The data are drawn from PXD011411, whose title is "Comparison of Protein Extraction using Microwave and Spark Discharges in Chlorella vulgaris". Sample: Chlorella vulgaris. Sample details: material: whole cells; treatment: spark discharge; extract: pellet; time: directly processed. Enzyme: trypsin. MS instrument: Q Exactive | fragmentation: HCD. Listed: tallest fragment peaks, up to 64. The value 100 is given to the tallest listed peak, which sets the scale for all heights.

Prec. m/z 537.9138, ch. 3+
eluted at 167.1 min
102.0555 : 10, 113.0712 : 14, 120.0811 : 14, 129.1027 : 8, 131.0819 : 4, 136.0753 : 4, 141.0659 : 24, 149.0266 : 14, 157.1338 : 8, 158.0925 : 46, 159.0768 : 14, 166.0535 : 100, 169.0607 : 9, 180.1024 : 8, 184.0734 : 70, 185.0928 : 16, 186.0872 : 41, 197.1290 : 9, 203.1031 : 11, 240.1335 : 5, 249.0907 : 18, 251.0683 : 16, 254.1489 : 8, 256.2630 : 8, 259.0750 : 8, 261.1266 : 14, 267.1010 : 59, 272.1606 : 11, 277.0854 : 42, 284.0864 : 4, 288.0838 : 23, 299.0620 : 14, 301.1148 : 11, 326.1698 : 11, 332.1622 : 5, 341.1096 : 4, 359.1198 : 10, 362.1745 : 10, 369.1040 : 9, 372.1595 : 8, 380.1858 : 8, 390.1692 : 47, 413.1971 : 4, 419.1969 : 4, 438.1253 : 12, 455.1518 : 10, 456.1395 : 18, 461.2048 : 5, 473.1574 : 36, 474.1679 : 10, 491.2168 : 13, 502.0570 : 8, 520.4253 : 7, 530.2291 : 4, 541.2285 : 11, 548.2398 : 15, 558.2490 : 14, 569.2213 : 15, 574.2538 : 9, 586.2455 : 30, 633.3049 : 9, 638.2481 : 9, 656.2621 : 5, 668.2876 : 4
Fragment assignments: 166.05 (y1+ +M[Oxidation]) | 267.10 (y2+ +T) | 380.19 (y3+ +L) | 656.26 (y5+ +M[Oxidation]E) | 186.09 (b2+ +NA) | 301.11 (b3+ +D) | 473.16 (b5+ +GD) | 586.25 (b6+ +I) | 203.10 (y2-CH4SO+) | 249.09 (y2-H2O+) | 362.17 (y3-H2O+) | 491.22 (y4-H2O+) | 638.25 (y5-H2O+) | 169.06 (b2-NH3+) | 284.09 (b3-NH3+) | 341.11 (b4-NH3+) | 455.15 (b5-H2O+) | 456.14 (b5-NH3+) | 569.22 (b6-NH3+) | 668.29 (b7-NH3+) | 158.09 (a2+) | 558.25 (a6+) | 131.08 (int SA-CO) | 141.07 (int SA-H2O) | 159.08 (int SA) | 254.15 (int SAI-H2O) | 259.08 (int M[Oxidation]E-H2O) | 261.13 (int IM[Oxidation]) | 272.16 (int SAI) | 277.09 (int M[Oxidation]E) | 288.08 (int DGD) | 332.16 (int AIM[Oxidation]) | 359.12 (int ADGD) | 372.16 (int IM[Oxidation]E-H2O) | 390.17 (int IM[Oxidation]E) | 419.20 (int SAIM[Oxidation]) | 461.20 (int AIM[Oxidation]E) | 102.06 (imm(E))
What it could be: {"NADGDIVSAIM[Oxidation]ELTM[Oxidation]": "99%"}
Mods: oxidation on M11 and oxidation on M15
Elemental formula: C65H110N16O27S2
Monoisotopic mass: 1610.7168 Da
Intensity explained: 69%
Bonds covered: 8 of 14
Measured neutral mass: 1610.720 Da
Order not fixed by the main ion series: N1-A2, G4-D5, V7-I10, M11-E12